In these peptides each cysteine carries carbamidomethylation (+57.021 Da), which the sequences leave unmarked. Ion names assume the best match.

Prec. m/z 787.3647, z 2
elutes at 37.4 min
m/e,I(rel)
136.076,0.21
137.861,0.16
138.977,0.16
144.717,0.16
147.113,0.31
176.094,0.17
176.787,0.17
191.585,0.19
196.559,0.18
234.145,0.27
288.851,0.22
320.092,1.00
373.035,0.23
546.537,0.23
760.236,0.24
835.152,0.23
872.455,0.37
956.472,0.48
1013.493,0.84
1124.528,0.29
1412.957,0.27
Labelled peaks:
147.113,y1 +K
234.145,y2 +S
956.472,y8
1013.493,y9 +G
320.092,b3 +DGM[Oxidation]
1124.528,y10-NH3
136.076,Imm-Y
Candidates, best first:
1. DGM[Oxidation]LQGPSFDLYSK - 90%
PTMs: oxidation on M3; Molecular formula: C69H104N16O24S; Theoretical neutral mass: 1572.7130 Da; Intensity explained: 53%; Backbone bonds with an ion: 5 of 13; Observed mass: 1572.715 Da

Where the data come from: Sample origin: Flavobacterium johnsoniae UW101. The sample: strain: UW101; extract: SDS-PAGE gel bands, trypsin digest. The peptides come from proteins digested with trypsin. Recorded on Orbitrap Fusion Lumos.